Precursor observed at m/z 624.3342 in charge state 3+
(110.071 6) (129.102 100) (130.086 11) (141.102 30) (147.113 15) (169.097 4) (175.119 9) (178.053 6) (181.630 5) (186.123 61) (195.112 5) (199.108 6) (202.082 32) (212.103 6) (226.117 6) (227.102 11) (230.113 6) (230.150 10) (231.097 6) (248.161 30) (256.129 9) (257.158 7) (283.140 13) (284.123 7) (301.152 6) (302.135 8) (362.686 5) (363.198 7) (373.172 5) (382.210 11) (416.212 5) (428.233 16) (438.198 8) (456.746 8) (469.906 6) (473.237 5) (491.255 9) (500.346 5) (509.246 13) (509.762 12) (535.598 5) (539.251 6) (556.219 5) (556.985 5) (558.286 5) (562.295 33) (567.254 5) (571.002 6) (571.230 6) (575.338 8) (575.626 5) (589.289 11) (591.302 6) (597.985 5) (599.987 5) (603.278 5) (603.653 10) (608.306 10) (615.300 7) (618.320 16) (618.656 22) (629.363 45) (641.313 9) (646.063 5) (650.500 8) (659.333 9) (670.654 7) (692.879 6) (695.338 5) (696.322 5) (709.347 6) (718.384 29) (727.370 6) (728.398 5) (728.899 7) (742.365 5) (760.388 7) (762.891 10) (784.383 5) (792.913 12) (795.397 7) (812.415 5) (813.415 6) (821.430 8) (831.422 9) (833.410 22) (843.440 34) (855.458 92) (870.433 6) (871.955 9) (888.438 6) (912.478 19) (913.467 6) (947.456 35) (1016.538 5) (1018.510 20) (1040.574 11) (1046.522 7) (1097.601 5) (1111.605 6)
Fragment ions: y1 at 147.113; y2 at 248.161; y6 at 629.363; y8 at 855.458; y8^2 at 428.233; y10 at 1040.574; y11 at 1111.605; y14^2 at 692.879; y15^2 at 728.398; y16^2 at 792.913; y17^2 at 843.440; b3 at 416.212; b5 at 558.286; b6 at 659.333; b7 at 760.388; b8 at 831.422; b9 at 888.438; b10 at 1016.538; b14^2 at 727.370; b15^2 at 762.891; b16^2 at 812.415; y1-18 at 129.102; y1-17 at 130.086; y2-18 at 230.150; b6-18 at 641.313; b7-18 at 742.365; b8-18 at 813.415; b9-18 at 870.433; prec-18^3 at 618.320; prec-17^3 at 618.656; internal TAG-18 at 212.103; internal TAG at 230.113; internal PNA at 283.140; internal TEA-18 at 284.123; internal TEA at 302.135; internal TEAA at 373.172; internal PNAV at 382.210; internal PEPN at 438.198; internal PEPNAV at 608.306; y15^2 M+1 at 728.899
Interpretation: K[+57.0215]TEAATTAGKPEPNAVTK, possible, 60%; alternatively [+57.0215]-KTEAATTAGKPEPNAVTK, unlikely, 15%
Same sequence; the site is what is uncertain.
Measured neutral mass: 1869.981 Da

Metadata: The sample under study is from Mus musculus. The digest was prepared with trypsin. Setup: Orbitrap Eclipse, HCD.